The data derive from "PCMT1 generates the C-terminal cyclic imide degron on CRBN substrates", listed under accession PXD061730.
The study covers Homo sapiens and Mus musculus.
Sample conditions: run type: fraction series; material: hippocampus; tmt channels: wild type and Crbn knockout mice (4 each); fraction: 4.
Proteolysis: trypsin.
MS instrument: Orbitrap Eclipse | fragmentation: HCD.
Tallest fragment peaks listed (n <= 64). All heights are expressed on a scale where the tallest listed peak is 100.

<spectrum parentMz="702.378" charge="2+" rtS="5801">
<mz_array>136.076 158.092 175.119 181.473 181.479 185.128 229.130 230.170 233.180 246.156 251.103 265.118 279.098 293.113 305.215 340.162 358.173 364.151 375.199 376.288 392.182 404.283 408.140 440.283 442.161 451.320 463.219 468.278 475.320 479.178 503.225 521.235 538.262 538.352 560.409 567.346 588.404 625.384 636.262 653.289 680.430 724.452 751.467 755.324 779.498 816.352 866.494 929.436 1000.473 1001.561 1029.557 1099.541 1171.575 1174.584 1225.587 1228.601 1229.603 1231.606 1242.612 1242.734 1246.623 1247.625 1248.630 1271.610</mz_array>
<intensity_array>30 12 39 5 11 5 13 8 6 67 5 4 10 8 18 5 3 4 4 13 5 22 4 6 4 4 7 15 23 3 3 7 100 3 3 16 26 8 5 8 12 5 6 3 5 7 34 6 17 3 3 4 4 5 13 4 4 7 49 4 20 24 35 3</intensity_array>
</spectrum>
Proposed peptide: [+304.2071]-VALYDYEAR
Estimated confidence: confident
Close rivals: n/a
Intensity explained: 64%
Fragment assignments:
| m/z | ion |
|---|---|
| 175.119 | y1 |
| 246.156 | y2 |
| 375.199 | y3 |
| 538.262 | y4 |
| 653.289 | y5 |
| 816.352 | y6 |
| 929.436 | y7 |
| 1000.473 | y8 |
| 404.283 | b1 |
| 475.320 | b2 |
| 588.404 | b3 |
| 751.467 | b4 |
| 866.494 | b5 |
| 1029.557 | b6 |
| 158.092 | y1-NH3 |
| 229.130 | y2-NH3 |
| 358.173 | y3-NH3 |
| 521.235 | y4-NH3 |
| 636.262 | y5-NH3 |
| 376.288 | a1 |
| 560.409 | a3 |
| 1001.561 | a6 |
| 185.128 | int. AL |
| 251.103 | int. YD-CO |
| 265.118 | int. YE-CO |
| 279.098 | int. YD |
| 293.113 | int. YE |
| 364.151 | int. YEA |
| 392.182 | int. LYD |
| 408.140 | int. DYE |
| 442.161 | int. YDY |
| 463.219 | int. ALYD |
| 479.178 | int. DYEA |
| 136.076 | imm(Y) |
| 305.215 | tag ion |